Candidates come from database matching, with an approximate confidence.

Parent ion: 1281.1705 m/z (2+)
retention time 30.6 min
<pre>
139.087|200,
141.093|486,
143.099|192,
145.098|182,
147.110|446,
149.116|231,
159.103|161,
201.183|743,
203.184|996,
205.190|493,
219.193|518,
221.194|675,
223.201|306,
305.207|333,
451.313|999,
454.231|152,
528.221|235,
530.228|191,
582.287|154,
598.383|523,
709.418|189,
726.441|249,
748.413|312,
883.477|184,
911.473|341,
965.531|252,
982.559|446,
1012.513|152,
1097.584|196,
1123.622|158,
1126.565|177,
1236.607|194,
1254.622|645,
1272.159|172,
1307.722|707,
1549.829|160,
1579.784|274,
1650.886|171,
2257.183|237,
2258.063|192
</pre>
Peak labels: 451.313 = y1 +K(itraq8), 598.383 = y2 +F, 726.441 = y3 +Q, 982.559 = y5 +QQ, 1097.584 = y6 +D, 1307.722 = y8 +PL, 1549.829 = y11 +GGQ, 1650.886 = y12 +T, 1123.622 = y14^2 +K(itraq8)Y, 748.413 = b4, 911.473 = b5 +Y, 1012.513 = b6 +T, 1126.565 = b8 +GG, 1254.622 = b9 +Q, 1579.784 = b12 +PLD, 709.418 = y3-NH3, 965.531 = y5-NH3, 1236.607 = b9-H2O, 883.477 = a5, 1272.159 = prec-H2O^2, 454.231 = int QPLD, 582.287 = int PLDQQ
Proposed sequence: EADK(itraq8)YTGGQPLDQQQFK(itraq8)
Chance of being right: 99%
Other candidates: nothing close
Mods: an iTRAQ 8-plex tag on K4 and an iTRAQ 8-plex tag on K17
Chemical formula: C99[13C]14H177N29[15N]2O36
Precursor mass error: -4.6 ppm
Share of listed intensity explained: 50%
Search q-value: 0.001
Organism: Penaeus vannamei
Observed mass: 2560.326 Da

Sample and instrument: Sample source (organism): Penaeus vannamei. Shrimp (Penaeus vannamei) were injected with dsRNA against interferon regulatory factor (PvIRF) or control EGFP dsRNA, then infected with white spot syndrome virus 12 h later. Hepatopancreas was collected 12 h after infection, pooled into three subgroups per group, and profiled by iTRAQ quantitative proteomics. Sample conditions: material: hepatopancreas; treatment: white spot syndrome virus infection; time: 12 h post infection. The protease here was trypsin. MS instrument: Q Exactive HF.